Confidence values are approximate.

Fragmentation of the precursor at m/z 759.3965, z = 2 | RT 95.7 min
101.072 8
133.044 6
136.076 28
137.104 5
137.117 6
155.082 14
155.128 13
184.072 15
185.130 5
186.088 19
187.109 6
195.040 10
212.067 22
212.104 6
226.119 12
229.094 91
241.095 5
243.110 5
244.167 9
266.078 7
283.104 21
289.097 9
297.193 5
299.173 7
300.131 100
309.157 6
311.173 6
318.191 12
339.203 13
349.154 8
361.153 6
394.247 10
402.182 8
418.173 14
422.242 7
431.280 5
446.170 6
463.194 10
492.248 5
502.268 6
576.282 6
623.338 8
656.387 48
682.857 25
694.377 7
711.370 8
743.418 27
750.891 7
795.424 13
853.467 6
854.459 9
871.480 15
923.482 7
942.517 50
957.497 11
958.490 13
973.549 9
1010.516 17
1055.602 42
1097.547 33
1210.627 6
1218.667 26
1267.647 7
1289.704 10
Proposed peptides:
1. NNAYLAQSPQLYK[Label:13C(6)15N(2)] | 0.99
Molecular formula: C62[13C]6H104N16[15N]2O21
Calculated monoisotopic mass: 1516.7765 Da
From protein: Aspartate--tRNA ligase, cytoplasmic (DARS1, P14868)
Precursor neutral mass: 1516.778 Da
Residues whose order the peaks leave open: P9-Q10
What each peak is:
y1: 155.128
y2: 318.191
y3: 431.280
y5: 656.387
y6: 743.418
y7: 871.480
y8: 942.517
y9: 1055.602
y10: 1218.667
y11: 1289.704
b2: 229.094
b3: 300.131
b4: 463.194
b5: 576.282
y1-H2O: 137.117
y7-H2O: 853.467
y7-NH3: 854.459
b2-NH3: 212.067
b3-NH3: 283.104
b4-NH3: 446.170
parent-NH3^2: 750.891
int LA: 185.130
int NA: 186.088
int PQ: 226.119
int PQL: 339.203
int NAY: 349.154
int PQLY: 502.268
Imm-Q: 101.072
Imm-Y: 136.076

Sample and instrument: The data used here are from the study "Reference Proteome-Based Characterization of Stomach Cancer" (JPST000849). Organism of origin: Homo sapiens. Experimental condition: strain: SNU-5; material: cells; health: stomach cancer; fraction: fraction 7. Enzyme used for proteolysis: trypsin. Instrument: Q Exactive (fragmentation by HCD).